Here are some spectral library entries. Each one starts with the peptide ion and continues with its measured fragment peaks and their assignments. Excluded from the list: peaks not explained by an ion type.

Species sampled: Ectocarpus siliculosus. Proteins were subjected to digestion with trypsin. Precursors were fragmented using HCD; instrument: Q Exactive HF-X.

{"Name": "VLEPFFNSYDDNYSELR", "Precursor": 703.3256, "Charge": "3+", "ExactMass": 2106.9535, "peaks": [[175.119,0.39,"y1+"],[185.165,0.98,"a2+"],[202.083,0.13,"NS internal"],[213.160,0.78,"b2+"],[215.139,0.18,"LE-CO internal"],[217.134,0.35,"PF-CO internal"],[243.134,0.15,"LE internal"],[245.128,0.40,"PF internal"],[262.119,0.12,"FN internal"],[288.203,0.46,"y2+"],[342.203,0.17,"b3+"],[392.197,0.21,"PFF internal"],[417.247,0.21,"y3+"],[504.279,1.00,"y4+"],[506.238,0.19,"PFFN internal"],[593.272,0.14,"PFFNS internal"],[667.341,0.52,"y5+"],[733.393,0.13,"b6+"],[781.383,0.42,"y6+"],[879.381,0.14,"y7-NH3+"],[896.411,0.51,"y7+"],[994.411,0.31,"y8-NH3+"],[1011.437,0.89,"y8+"],[1174.501,0.25,"y9+"],[1261.536,0.23,"y10+"],[1375.571,0.14,"y11+"]]}
Conf.: 99%